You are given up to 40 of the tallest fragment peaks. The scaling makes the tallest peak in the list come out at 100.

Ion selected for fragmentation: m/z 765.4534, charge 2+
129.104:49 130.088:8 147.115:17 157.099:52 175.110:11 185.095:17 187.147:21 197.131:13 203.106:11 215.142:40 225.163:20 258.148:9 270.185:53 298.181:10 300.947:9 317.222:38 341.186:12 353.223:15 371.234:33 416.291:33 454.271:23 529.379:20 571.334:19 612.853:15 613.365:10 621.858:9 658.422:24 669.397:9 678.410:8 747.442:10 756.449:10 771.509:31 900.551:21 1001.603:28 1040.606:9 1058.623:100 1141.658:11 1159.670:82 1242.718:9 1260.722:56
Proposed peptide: GVLTTGTEIEIVGLK (0.99)
Calculated mass: 1528.8712 Da
Mass error: +13.7 ppm
Matched intensity: 89%
Bond coverage: 12 of 14
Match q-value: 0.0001
Order taken from the database: G1-V2, G13-L14
Marked peaks:
- 129.104: a2+
- 130.088: y1-NH3+
- 147.115: y1+
- 157.099: b2+
- 175.110: int. TT-CO
- 185.095: int. TT-H2O
- 187.147: int. LT-CO
- 197.131: int. LT-H2O
- 203.106: int. TT
- 215.142: int. LT
- 270.185: b3+
- 317.222: y3+
- 353.223: b4-H2O+
- 371.234: b4+
- 416.291: y4+
- 454.271: b5-H2O+
- 529.379: y5+
- 571.334: y11-H2O++
- 621.858: y12-H2O++
- 658.422: y6+
- 756.449: precursor-H2O++
- 771.509: y7+
- 900.551: y8+
- 1001.603: y9+
- 1040.606: y10-H2O+
- 1058.623: y10+
- 1141.658: y11-H2O+
- 1159.670: y11+
- 1242.718: y12-H2O+
- 1260.722: y12+

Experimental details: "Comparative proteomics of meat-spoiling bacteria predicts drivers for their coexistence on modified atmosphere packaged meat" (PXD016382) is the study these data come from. Conditions of this sample: material: bacterial cells; medium: meat simulation medium; time: exponential growth phase. The protease used was trypsin. Tandem mass spectra were obtained on Q Exactive HF-X by means of HCD fragmentation.